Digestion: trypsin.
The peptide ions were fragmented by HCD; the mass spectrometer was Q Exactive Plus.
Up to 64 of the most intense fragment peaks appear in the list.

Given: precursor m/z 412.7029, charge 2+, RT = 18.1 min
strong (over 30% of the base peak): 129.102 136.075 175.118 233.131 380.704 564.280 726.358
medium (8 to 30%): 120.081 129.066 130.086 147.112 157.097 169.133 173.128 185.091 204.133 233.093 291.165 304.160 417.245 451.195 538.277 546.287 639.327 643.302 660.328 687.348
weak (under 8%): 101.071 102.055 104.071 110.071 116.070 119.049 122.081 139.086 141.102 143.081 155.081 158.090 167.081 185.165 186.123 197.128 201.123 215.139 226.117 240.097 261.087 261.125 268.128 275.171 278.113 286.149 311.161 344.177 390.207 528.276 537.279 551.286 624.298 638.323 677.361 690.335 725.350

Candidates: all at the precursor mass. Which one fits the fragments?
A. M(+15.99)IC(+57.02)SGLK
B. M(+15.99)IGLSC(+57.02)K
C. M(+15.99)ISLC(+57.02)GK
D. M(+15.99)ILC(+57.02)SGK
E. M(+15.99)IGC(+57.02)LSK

Answer: D
The b and y ions that match come to 4 for A, 4 for B, 5 for C, 7 for D and 4 for E.

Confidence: 99%
Annotation: 147.112: y1 +K, 204.133: y2 +G, 291.165: y3 +S, 451.195: y4 +C(+57.02), 564.280: y5 +L, 677.361: y6 +I, 261.125: b2 +M(+15.99)I, 129.102: y1-H2O, 130.086: y1-NH3, 186.123: y2-H2O, 197.128: b2-CH4SO, 233.131: a2, 380.704: precursor-CH4SO 2+